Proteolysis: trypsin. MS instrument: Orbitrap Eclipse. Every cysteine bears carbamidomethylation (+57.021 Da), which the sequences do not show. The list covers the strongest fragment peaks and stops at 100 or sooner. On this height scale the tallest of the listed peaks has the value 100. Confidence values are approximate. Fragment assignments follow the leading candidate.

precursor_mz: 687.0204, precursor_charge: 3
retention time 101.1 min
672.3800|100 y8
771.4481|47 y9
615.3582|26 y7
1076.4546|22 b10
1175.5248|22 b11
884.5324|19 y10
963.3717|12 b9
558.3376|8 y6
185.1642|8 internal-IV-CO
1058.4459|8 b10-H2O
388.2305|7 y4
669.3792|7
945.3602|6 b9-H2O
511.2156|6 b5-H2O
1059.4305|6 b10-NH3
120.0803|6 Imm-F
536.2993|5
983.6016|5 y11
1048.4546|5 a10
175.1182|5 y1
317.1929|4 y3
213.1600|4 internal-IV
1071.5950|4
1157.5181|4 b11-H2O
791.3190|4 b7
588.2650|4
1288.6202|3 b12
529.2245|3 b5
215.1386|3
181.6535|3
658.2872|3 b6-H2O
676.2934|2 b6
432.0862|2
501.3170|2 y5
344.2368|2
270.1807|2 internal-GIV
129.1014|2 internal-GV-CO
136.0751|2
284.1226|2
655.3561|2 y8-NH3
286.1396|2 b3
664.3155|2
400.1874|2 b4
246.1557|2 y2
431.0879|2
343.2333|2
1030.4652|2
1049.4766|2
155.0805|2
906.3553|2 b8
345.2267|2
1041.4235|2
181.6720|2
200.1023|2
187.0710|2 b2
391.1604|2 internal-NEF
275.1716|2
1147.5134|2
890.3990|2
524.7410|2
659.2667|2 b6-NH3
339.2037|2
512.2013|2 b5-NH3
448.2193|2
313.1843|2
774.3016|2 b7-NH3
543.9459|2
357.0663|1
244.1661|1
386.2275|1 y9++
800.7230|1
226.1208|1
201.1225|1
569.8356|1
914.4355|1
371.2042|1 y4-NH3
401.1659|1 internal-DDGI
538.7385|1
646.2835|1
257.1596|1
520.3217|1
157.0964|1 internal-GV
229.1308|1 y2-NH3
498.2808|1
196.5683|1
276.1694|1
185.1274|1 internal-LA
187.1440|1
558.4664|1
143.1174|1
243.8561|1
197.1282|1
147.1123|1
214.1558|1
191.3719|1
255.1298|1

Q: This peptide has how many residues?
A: It contains 21 residues.

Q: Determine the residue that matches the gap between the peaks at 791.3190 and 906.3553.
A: Observed difference: 115.0363. Matching residue: aspartate (D). Residue mass: 115.0269.

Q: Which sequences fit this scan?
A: EGVNEFDDGIVIVGGGLAAAR
How sure: very high, 99%
Competing matches: none close

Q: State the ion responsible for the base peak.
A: The peak at m/z 672.3800 belongs to y8, i.e. the last 8 residues (GGGLAAAR), charge 1+.

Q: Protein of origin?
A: Ferredoxin reductase (Rv0688, P95034), residues 9 to 29.

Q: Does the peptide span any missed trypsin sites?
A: No missed cleavages.